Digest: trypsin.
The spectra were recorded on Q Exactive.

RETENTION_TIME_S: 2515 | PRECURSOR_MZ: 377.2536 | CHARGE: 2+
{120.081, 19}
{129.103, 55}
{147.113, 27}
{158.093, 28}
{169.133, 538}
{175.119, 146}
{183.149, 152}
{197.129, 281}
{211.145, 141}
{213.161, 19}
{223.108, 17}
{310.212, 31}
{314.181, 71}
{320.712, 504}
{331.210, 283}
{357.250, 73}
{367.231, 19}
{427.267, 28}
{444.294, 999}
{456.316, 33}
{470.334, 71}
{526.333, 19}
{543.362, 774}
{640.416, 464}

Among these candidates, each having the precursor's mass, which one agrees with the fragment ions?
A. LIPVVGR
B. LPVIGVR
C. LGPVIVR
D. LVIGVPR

LPVIGVR, option B. Matched b and y ions per candidate: 4 for A, 8 for B, 4 for C and 4 for D.

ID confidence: 99%
Peak labels:
444.294,y4
543.362,y5
169.133,int PV-CO
320.712,y6^2
640.416,y6
331.210,y3
197.129,int PV
183.149,a2
175.119,y1
211.145,b2
314.181,y3-NH3
310.212,b3
158.093,y1-NH3
427.267,y4-NH3
213.161,int VI
526.333,y5-NH3